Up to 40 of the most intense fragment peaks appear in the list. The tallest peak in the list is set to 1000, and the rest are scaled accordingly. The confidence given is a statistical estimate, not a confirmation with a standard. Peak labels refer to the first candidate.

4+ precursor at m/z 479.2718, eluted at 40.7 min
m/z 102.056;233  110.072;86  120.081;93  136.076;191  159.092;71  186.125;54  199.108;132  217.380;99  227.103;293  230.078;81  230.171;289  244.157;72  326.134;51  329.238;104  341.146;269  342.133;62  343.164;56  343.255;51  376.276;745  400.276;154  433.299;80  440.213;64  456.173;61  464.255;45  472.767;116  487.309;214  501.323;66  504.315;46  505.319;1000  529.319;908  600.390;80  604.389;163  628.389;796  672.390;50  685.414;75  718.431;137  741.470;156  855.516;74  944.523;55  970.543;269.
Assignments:
102.056  immonium E
199.108  PE-CO internal
227.103  PE internal
230.078  ND internal
230.171  cleaved tag
244.157  y2-H2O++
329.238  b1
341.146  PEN internal
342.133  DPE internal
343.164  LND internal
376.276  y1
400.276  b2
440.213  LNDP internal
456.173  NDPE internal
464.255  y6-NH3++
472.767  y6++
487.309  y2-H2O
501.323  a3
505.319  y2
529.319  b3
600.390  a4
604.389  y3
628.389  b4
718.431  y4
741.470  b5
855.516  b6
944.523  y6
970.543  b7
Best hit: (+229.16)-VAEVLNDPENVEK(+229.16)
Confidence: 99%
Modified residues: a TMT 6/10/11-plex tag on the N-terminus and a TMT 6/10/11-plex tag on K13; Chemical formula: C78[13C]8H142N18[15N]2O28; Bond coverage: 11 of 12; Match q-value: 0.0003; Precursor neutral mass: 1913.058 Da; Residues the ladder does not order: P8-E9

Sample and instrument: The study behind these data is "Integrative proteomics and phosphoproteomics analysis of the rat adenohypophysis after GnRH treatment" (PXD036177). Organism of origin: Rattus norvegicus. Recorded for this sample: material: adenohypophysis; multiplexed conditions: negative control and GnRH (gonadorelin) treated. The protease used was trypsin. MS instrument: Q Exactive HF | fragmentation: HCD.